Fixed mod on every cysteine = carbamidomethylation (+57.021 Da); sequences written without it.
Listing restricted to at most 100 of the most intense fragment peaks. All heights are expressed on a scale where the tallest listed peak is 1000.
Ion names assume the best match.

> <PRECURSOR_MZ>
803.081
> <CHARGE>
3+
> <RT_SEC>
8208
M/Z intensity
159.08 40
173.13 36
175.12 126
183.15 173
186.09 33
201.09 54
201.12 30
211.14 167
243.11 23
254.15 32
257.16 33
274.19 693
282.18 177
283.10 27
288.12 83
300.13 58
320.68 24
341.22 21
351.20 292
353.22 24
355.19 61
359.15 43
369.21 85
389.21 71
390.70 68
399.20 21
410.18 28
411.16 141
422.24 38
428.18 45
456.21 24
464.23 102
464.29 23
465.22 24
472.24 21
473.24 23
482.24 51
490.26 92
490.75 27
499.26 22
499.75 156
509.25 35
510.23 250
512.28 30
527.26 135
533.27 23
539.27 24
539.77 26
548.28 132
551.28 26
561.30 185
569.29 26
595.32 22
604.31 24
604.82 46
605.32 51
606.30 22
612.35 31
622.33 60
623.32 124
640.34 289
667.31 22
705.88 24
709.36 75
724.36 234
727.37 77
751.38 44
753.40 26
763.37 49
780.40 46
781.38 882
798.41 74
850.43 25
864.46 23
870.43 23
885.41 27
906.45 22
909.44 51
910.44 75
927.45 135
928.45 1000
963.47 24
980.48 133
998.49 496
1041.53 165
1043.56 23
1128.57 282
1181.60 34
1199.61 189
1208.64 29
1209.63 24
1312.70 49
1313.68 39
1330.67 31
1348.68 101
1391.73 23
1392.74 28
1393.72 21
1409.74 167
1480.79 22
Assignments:
175.12  y1 +R
274.19  y2 +V
389.21  y3 +D
490.26  y4 +T
561.30  y5 +A
724.36  y6 +Y
781.38  y7 +G
928.45  y8 +F
1041.53  y9 +L
1128.57  y10 +S
1199.61  y11 +A
1312.70  y12 +L
1409.74  y13 +P
186.09  b2 +QG
243.11  b3 +G
300.13  b4 +G
428.18  b5 +Q
527.26  b6 +V
640.34  b7 +I
727.37  b8 +S
798.41  b9 +A
927.45  b10 +E
998.49  b11 +A
257.16  y2-NH3
473.24  y4-NH3
763.37  y7-H2O
1181.60  y11-H2O
1391.73  y13-H2O
283.10  b4-NH3
410.18  b5-H2O
411.16  b5-NH3
509.25  b6-H2O
510.23  b6-NH3
622.33  b7-H2O
623.32  b7-NH3
709.36  b8-H2O
780.40  b9-H2O
909.44  b10-H2O
980.48  b11-H2O
1348.68  b15-H2O
499.26  a6
612.35  a7
159.08  int(SA)
173.13  int(IS-CO)
183.15  int(PL-CO)
201.09  int(AE)
201.12  int(IS)
211.14  int(PL)
282.18  int(APL)
288.12  int(SAE)
341.22  int(QVI)
353.22  int(APLA)
359.15  int(SAEA)
369.21  int(PLAS)
1392.74  y13-H2O isotope
Best hit: QGGGQVISAEAPLASLFGYATDVR, 0.99
Modifications: none; Molecular formula: C106H167N29O35; Calculated mass: 2406.2179 Da; Organism: Bdellovibrio bacteriovorus; Precursor neutral mass: 2406.221 Da; Residues the ladder does not order: Q1-G2

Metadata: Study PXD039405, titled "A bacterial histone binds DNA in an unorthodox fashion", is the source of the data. The sample: organism: Bdellovibrio bacteriovorus; material: cells; extract: whole cell extract; method: Q Exactive, HCD, 120 min gradient. Protease: trypsin. Fragmentation used: HCD.